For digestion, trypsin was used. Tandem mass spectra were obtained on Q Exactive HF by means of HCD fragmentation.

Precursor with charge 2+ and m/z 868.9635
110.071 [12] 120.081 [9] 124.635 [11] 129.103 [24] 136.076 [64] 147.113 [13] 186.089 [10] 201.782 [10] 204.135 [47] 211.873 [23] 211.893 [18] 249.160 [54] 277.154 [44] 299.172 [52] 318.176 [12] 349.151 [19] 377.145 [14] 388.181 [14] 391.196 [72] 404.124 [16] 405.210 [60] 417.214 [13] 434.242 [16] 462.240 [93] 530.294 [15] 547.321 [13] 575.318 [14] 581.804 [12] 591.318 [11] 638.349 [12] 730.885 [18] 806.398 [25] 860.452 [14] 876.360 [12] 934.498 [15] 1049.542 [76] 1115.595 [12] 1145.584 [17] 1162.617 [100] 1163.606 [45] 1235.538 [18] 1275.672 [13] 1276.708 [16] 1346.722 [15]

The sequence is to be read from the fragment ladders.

Precursor m/z 868.9635, charge 2+, neutral mass 1735.912 Da.

Starting from water plus a proton (19.018), the y series reads from the C-terminus:
y1 147.113: +128.095 = K
y2 204.135: +57.022 = G
y3 318.176: +114.041 = N
y4 405.210: +87.034 = S
y6 591.318: +186.108 = tentatively S + V, order unknown
y8 806.398: +215.080 = tentatively N + T, or Q + S, order unknown
y9 934.498: +128.100 = K
y10 1049.542: +115.044 = D
y11 1162.617: +113.075 = L/I
y13 1346.722: +184.105 = tentatively A + L/I, order unknown
Remainder from the last y ion to MH+: 390.20 = unidentified residues

b series, reading in from the N-terminus, initial value a proton (1.007):
b2 277.154: +276.147 = tentatively L/I + Y, order unknown
b3 391.196: +114.042 = N
b4 462.240: +71.044 = A
b5 575.318: +113.078 = L/I

What the steps support is [276.147 Da]NALLDK[215.080 Da][186.108 Da]SNGK; they leave the rest open. Mass does not tell L from I, so L stands for either.

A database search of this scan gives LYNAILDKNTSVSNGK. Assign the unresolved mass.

LY accounts for the 276.147 gap (calc. 276.147).
NT accounts for the 215.080 gap (calc. 215.091).
SV accounts for the 186.108 gap (calc. 186.100).
Whole peptide: calculated 1735.910 Da, measured 1735.912.

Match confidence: 99%
Matched peaks: 129.10 (y1-18) | 136.08 (immonium Y) | 147.11 (y1) | 186.09 (int. NA) | 204.14 (y2) | 249.16 (a2) | 277.15 (b2) | 299.17 (int. NAI) | 318.18 (y3) | 349.15 (int. YNA) | 388.18 (y4-17) | 391.20 (b3) | 405.21 (y4) | 434.24 (a4) | 462.24 (b4) | 547.32 (a5) | 575.32 (b5) | 581.80 (y11(2+)) | 591.32 (y6) | 638.35 (y12(2+)) | 730.89 (y14(2+)) | 806.40 (y8) | 860.45 (p-17(2+)) | 934.50 (y9) | 1049.54 (y10) | 1145.58 (y11-17) | 1162.62 (y11) | 1275.67 (y12) | 1346.72 (y13)